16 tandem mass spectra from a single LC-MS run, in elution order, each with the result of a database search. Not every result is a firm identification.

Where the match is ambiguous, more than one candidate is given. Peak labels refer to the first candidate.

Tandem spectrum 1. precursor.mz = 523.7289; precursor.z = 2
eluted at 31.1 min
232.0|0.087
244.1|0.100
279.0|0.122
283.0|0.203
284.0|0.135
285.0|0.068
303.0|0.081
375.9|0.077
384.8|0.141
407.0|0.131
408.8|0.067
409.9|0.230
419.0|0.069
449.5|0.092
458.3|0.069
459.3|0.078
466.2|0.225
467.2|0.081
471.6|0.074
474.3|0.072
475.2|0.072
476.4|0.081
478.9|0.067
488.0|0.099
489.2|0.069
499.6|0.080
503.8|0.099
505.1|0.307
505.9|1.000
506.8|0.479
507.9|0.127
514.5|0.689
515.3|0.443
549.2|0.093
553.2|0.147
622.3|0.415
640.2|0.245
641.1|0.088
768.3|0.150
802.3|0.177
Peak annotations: 232.0 is y2 +GR, 303.0 is y3 +A, 466.2 is y4 +Y, 553.2 is y5 +S, 640.2 is y6 +S, 768.3 is y7 +Q, 384.8 is y7^2, 279.0 is b2 +YD, 407.0 is b3 +Q, 514.5 is p-18^2, 467.2 is y4+i, 641.1 is y6+i
Rank 1: YDQSSYAGR - 99%
Calculated mass: 1045.4465 Da
Bond coverage: 6 of 8

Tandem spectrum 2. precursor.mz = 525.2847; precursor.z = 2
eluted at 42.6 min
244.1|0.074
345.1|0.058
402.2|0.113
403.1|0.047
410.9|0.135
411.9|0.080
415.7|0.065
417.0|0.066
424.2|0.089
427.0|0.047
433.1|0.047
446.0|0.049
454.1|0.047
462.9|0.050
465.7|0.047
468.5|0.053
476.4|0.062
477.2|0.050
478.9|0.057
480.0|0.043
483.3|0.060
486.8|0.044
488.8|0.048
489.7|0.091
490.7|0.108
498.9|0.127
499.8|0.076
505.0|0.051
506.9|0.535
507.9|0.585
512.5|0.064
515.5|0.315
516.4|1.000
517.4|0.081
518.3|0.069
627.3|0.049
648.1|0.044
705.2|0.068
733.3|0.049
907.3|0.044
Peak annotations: 345.1 is y3 +PTK, 402.2 is y4 +G, 515.5 is y5 +I, 410.9 is y8^2 +AYA, 907.3 is y9 +S, 489.7 is y10^2 +A, 648.1 is b7, 705.2 is b8 +G, 516.4 is p-18^2
Rank 1: AASAYAIGPTK - 98%
Calculated mass: 1048.5553 Da
Bond coverage: 6 of 10

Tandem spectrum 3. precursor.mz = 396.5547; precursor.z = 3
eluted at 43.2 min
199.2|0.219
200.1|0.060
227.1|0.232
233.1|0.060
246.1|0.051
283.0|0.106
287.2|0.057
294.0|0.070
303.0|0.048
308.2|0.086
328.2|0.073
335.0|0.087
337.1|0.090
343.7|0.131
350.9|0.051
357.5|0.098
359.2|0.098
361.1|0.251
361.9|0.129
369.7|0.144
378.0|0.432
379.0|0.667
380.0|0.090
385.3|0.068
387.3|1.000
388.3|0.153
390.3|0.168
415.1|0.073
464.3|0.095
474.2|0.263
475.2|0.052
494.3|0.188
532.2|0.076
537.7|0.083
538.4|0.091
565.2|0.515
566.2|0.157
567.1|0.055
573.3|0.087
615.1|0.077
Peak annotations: 246.1 is y2 +VK, 359.2 is y3 +I, 474.2 is y4 +D, 573.3 is y5 +V, 287.2 is y5^2, 537.7 is y9^2, 615.1 is b5, 308.2 is b5^2, 415.1 is b7^2 +VD, 475.2 is y4+i
Rank 1: LKDEEVDIVK - 90%
Calculated mass: 1186.6445 Da
Bond coverage: 5 of 9

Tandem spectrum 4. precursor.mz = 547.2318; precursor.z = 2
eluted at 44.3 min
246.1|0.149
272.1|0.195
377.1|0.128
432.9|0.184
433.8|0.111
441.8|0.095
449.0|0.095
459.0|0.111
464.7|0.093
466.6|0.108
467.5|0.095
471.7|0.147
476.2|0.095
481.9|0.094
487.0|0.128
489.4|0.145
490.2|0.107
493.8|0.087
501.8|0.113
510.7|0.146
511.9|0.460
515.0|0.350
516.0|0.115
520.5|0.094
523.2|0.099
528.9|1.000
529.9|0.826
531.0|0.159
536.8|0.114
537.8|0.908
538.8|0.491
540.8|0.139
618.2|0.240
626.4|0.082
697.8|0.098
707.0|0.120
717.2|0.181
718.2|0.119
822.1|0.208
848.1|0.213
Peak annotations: 272.1 is y2 +PR, 618.2 is y5 +AC(cam)D, 717.2 is y6 +V, 848.1 is y7 +M, 246.1 is b2 +NM, 377.1 is b3 +M, 476.2 is b4 +V, 707.0 is b6 +AC(cam), 822.1 is b7 +D, 459.0 is b4-17, 537.8 is p-18^2
Rank 1: NMMVAC(cam)DPR - 99%
Calculated mass: 1092.4515 Da
Bond coverage: 5 of 8

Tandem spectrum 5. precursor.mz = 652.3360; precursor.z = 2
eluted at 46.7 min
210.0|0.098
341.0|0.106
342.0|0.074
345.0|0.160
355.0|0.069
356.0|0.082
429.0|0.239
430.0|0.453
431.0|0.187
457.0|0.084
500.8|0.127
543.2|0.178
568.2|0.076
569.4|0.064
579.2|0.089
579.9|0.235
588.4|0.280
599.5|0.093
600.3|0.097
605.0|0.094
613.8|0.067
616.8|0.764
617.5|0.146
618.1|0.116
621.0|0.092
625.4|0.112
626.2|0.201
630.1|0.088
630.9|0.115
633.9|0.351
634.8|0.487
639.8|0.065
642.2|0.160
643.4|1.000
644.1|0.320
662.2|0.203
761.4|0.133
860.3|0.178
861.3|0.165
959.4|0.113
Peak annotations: 662.2 is y6, 761.4 is y7 +V, 860.3 is y8 +V, 959.4 is y9 +V, 345.0 is b3 +C(cam)AI, 543.2 is b5 +VV, 642.2 is b6 +V, 643.4 is p-18^2
Rank 1: C(cam)AIVVVGSNQEK - 90%
Calculated mass: 1302.6602 Da
Bond coverage: 4 of 11

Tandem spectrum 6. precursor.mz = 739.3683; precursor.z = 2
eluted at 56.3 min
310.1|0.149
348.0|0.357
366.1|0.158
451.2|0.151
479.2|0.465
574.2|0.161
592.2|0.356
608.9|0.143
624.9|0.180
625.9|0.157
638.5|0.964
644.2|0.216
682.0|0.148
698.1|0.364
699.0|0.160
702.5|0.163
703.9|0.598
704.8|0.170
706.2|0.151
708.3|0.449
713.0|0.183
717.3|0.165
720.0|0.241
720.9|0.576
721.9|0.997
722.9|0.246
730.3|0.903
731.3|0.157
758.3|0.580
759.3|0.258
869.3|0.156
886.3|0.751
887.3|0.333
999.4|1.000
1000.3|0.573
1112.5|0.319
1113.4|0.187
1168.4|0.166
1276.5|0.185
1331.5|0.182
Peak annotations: 310.1 is y2 +YK, 644.2 is y5 +GNY, 758.3 is y6 +N, 886.3 is y7 +Q, 999.4 is y8 +I, 1112.5 is y9 +I, 638.5 is y10^2 +Y, 366.1 is b3 +TTY, 479.2 is b4 +I, 592.2 is b5 +I, 720.0 is b6 +Q, 1168.4 is b10, 1331.5 is b11 +Y, 869.3 is y7-17, 348.0 is b3-18, 574.2 is b5-18, 702.5 is b6-18, 451.2 is a4, 730.3 is p-18^2, 759.3 is y6+i, 887.3 is y7+i, 1000.3 is y8+i, 1113.4 is y9+i
Rank 1: TTYIIQNGNYYK - 99%
Calculated mass: 1476.7249 Da
Bond coverage: 8 of 11

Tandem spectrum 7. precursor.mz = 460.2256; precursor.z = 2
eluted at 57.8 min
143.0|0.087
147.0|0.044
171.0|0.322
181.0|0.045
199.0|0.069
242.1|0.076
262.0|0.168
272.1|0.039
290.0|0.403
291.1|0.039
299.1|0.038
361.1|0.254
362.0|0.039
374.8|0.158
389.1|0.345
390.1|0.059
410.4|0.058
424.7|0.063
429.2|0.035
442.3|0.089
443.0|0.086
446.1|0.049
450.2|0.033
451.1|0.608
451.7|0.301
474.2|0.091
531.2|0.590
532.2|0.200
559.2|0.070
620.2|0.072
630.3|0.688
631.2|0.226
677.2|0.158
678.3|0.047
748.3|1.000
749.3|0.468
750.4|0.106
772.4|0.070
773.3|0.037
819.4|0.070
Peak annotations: 474.2 is y3 +LWR, 531.2 is y4 +G, 630.3 is y5 +V, 290.0 is b2 +C(cam)E, 389.1 is b3 +V, 446.1 is b4 +G, 559.2 is b5 +L, 272.1 is b2-18, 262.0 is a2, 361.1 is y2 or a3, 451.1 is p-18^2, 390.1 is b3+i, 532.2 is y4+i, 631.2 is y5+i
Rank 1: C(cam)EVGLWR - 90%
Calculated mass: 918.4382 Da
Bond coverage: 4 of 6

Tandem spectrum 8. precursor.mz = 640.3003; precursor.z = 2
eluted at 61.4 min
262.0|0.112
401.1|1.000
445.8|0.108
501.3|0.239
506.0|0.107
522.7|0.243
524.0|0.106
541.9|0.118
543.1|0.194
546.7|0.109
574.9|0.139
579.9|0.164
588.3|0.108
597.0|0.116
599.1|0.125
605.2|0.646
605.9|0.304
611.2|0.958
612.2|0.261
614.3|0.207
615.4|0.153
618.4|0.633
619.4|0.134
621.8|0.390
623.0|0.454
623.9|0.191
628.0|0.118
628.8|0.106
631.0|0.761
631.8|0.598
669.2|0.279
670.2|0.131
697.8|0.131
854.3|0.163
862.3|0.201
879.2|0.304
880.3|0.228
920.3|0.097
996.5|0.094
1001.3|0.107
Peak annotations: 401.1 is y3 +PER, 611.2 is y5 +PI, 854.3 is y7 +NE, 1001.3 is y8 +F, 501.3 is y8^2, 669.2 is b5, 879.2 is b7 +PI, 862.3 is b7-17, 631.0 is p-18^2, 612.2 is y5+i, 670.2 is b5+i
Rank 1: YDFNEPIPER - 90%
Calculated mass: 1278.5881 Da
Bond coverage: 4 of 9

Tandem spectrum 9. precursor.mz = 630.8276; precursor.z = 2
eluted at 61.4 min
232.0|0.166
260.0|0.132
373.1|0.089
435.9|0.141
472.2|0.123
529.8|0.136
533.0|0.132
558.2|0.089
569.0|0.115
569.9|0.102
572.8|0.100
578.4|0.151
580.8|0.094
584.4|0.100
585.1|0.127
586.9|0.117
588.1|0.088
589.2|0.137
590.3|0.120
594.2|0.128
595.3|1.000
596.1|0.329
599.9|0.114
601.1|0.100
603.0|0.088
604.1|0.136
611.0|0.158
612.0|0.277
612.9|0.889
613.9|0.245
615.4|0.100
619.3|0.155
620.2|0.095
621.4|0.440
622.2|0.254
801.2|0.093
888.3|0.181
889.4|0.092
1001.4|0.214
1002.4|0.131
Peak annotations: 472.2 is y4, 801.2 is y7 +TDL, 888.3 is y8 +S, 1001.4 is y9 +L, 260.0 is b2 +C(cam)V, 373.1 is b3 +L, 232.0 is a2, 621.4 is p-18^2, 889.4 is y8+i, 1002.4 is y9+i
Rank 1: C(cam)VLSTDLPVEK - 99%
Calculated mass: 1259.6431 Da
Bond coverage: 4 of 10

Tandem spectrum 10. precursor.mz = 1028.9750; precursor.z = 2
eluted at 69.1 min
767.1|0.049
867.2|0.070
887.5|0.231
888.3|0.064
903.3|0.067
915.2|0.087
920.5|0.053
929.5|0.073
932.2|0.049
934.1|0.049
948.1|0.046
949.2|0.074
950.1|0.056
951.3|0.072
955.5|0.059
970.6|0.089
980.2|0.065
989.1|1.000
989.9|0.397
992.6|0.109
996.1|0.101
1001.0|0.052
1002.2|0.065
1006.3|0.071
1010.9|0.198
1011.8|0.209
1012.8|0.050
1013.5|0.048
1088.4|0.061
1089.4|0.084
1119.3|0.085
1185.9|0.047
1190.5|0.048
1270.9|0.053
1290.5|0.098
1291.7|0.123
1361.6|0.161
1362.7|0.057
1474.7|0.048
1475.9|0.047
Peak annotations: 887.5 is y8, 1088.4 is y10 +SN, 1290.5 is y12 +TT, 1361.6 is y13 +A, 951.3 is b10-18, 1362.7 is y13+i
Rank 1: SSYSSAIATTSNSFSNSFAK - 90%
Calculated mass: 2055.9385 Da
Bond coverage: 4 of 19

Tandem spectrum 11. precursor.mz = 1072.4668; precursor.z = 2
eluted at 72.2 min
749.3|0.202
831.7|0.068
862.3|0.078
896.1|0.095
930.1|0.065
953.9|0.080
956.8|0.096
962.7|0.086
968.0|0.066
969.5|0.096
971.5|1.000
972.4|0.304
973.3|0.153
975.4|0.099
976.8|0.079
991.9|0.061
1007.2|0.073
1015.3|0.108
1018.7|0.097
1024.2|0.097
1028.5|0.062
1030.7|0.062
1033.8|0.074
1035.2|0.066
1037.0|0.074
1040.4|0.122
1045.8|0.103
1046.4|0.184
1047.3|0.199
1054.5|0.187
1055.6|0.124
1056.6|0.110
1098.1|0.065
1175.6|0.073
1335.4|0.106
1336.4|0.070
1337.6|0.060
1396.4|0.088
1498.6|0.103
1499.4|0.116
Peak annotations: 749.3 is y6, 1046.4 is y9 +PTV, 1175.6 is y10 +E, 1335.4 is y11 +C(cam), 1498.6 is y12 +Y, 971.5 is y16^2, 1037.0 is y17^2 +M, 969.5 is b8, 1028.5 is y9-18, 1336.4 is y11+i
Rank 1: AMPSC(cam)VYC(cam)EPTVTALC(cam)ER - 90%
Calculated mass: 2142.9207 Da
Bond coverage: 7 of 17

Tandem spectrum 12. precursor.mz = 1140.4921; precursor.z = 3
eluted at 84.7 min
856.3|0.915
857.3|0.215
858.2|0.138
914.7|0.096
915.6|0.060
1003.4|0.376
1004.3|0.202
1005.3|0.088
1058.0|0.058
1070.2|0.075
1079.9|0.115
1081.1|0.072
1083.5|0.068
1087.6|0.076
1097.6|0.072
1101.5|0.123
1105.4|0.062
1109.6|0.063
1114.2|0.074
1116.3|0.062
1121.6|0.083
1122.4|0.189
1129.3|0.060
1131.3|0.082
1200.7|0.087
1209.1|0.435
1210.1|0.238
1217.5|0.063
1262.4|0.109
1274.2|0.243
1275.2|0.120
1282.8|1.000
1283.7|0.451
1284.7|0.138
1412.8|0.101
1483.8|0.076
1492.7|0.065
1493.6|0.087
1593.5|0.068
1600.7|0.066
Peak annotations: 856.3 is y6, 1003.4 is y7 +F, 1131.3 is y8 +Q, 1262.4 is y9 +M, 914.7 is b16^2, 1079.9 is b19^2 +DTN, 1209.1 is b21^2 +MQ, 1282.8 is b22^2 +F, 1412.8 is b24^2 +PY, 1492.7 is b25^2 +C(cam), 857.3 is y6+i, 1004.3 is y7+i
Rank 1: RVEAPESAIEC(cam)EEVVEDTNMQFPYC(cam)C(cam)TR - 90%
Calculated mass: 3418.4574 Da
Bond coverage: 7 of 27

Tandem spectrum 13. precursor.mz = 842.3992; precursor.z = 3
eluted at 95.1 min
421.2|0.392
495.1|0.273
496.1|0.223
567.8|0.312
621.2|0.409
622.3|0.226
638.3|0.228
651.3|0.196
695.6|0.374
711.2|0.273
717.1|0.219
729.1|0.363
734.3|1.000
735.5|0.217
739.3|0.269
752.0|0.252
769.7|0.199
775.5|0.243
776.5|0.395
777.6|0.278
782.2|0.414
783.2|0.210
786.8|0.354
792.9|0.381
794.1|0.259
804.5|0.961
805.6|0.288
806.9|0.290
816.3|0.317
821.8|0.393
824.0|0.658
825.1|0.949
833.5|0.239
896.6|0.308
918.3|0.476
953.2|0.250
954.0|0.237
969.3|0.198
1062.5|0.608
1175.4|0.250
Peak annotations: 421.2 is y3 +NC(cam)K, 621.2 is y5 +AE, 734.3 is y6 +I, 918.3 is y8 +AI, 495.1 is y9^2 +A, 752.0 is y14^2, 825.1 is b7, 804.5 is b15^2, 896.6 is b17^2 +AI, 953.2 is b18^2 +I
Rank 1: NSPFTYDVVDNLGNAAIIAENC(cam)K - 45% or NSPFTYDVVDNIGNAAIIAENC(cam)K - 45%
Leucine and isoleucine cannot be told apart here.

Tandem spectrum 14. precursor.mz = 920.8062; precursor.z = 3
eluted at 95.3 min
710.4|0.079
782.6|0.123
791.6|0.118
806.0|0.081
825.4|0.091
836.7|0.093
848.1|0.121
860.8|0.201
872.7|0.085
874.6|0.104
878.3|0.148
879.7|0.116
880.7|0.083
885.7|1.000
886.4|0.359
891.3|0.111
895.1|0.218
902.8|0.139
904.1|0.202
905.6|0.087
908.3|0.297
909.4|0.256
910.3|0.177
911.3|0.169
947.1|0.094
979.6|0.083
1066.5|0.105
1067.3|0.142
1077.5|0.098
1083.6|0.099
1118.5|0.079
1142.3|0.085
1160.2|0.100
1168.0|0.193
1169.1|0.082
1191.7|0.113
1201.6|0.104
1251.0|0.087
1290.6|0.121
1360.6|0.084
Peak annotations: 908.3 is y8, 979.6 is y9 +A, 1066.5 is y10 +S, 710.4 is b6, 825.4 is b7 +D, 791.6 is b15^2, 848.1 is b16^2 +I, 1142.3 is b22^2, 782.6 is y15^2 or b15-18^2
Rank 1: INQQILDGSLDPSEAISAPSVFPYAK - 90%
Calculated mass: 2759.4018 Da
Bond coverage: 7 of 25

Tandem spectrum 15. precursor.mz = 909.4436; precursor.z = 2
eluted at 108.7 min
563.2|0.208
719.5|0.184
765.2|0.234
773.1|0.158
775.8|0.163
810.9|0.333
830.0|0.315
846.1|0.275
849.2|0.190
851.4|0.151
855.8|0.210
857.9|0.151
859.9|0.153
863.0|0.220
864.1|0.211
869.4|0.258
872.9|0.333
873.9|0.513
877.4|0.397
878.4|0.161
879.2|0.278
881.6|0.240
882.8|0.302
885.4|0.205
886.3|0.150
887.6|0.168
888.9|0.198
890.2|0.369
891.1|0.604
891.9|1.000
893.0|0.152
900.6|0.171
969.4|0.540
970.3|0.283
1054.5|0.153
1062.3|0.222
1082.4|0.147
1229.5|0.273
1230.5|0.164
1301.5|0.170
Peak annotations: 563.2 is y4, 765.2 is y6 +SD, 969.4 is y8 +GF, 1082.4 is y9 +L, 1229.5 is y10 +F, 849.2 is b8, 900.6 is p-18^2, 970.3 is y8+i, 1230.5 is y10+i
Rank 1: TPGDFAFLGFSDIFQR - 90%
Calculated mass: 1816.8784 Da
Bond coverage: 5 of 15

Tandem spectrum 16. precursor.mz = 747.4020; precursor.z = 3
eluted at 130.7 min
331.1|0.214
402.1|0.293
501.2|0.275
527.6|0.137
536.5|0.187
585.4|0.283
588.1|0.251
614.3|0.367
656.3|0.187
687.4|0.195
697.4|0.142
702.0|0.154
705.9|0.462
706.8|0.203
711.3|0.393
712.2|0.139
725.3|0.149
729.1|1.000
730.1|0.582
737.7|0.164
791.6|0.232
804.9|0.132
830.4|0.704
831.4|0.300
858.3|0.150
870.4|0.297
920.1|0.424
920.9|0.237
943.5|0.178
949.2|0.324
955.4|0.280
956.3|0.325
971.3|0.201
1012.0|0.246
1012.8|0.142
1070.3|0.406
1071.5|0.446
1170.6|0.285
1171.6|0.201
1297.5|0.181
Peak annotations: 331.1 is y3 +LAK, 402.1 is y4 +A, 501.2 is y5 +V, 614.3 is y6 +I, 830.4 is y8 +SE, 943.5 is y9 +L, 1071.5 is y10 +Q, 536.5 is y10^2, 1170.6 is y11 +V, 791.6 is y15^2, 949.2 is y18^2 +DEA, 588.1 is b5, 858.3 is b8 +AAQ, 971.3 is b9 +L, 1070.3 is b10 +V, 585.4 is b11^2 +V, 1297.5 is b12 +Q, 705.9 is b13^2 +L, 870.4 is b16^2 +SEI, 920.1 is b17^2 +V, 955.4 is b18^2 +A, 1012.0 is b19^2 +L, 725.3 is y7-18, 804.9 is b15-18^2, 831.4 is y8+i, 1171.6 is y11+i
Rank 1: DDLDEAAQLVVQLSEIVALAK - 99%
Calculated mass: 2239.1947 Da
Bond coverage: 14 of 20

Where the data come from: The sample was taken from Pieris rapae rapae. The study characterizes the sperm proteome of the Cabbage White butterfly, comparing fertilizing eupyrene sperm with anucleate apyrene sperm. Sperm morphs were separated by panning from wild-caught adult males, pooled three males per biological replicate (six per morph), and analyzed label-free with technical replicates. Sperm from ejaculatory duct separated by panning in PBS with protease inhibitor, pelleted; tryptic peptides on 50 cm PepMap C18, 240 min gradient, Orbitrap Fusion Lumos DDA positive mode, CID MS2; label-free quantification in Proteome Discoverer 2.4. The sample: health: wild-caught adult male. Enzymatic digestion was performed using trypsin. Fragmentation: CID; instrument: Orbitrap Fusion Lumos. Fragment tolerance: 0.5 m/z.